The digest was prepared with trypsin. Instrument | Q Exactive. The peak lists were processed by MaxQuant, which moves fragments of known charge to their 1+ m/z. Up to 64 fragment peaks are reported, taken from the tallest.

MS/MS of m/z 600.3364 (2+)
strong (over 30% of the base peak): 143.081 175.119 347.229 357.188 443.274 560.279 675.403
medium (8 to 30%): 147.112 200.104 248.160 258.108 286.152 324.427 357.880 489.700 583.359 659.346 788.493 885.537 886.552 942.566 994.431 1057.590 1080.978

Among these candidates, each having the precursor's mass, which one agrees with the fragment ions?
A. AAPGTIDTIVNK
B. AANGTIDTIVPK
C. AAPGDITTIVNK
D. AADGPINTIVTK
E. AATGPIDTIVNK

Pick D, AADGPINTIVTK.

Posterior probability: 0.99
Assigned peaks: 143.081 = b2; 675.403 = y6; 443.274 = y8++; 347.229 = y3; 248.160 = y2; 942.566 = y9; 788.493 = y7; 885.537 = y8; 147.112 = y1; 1057.590 = y10; 258.108 = b3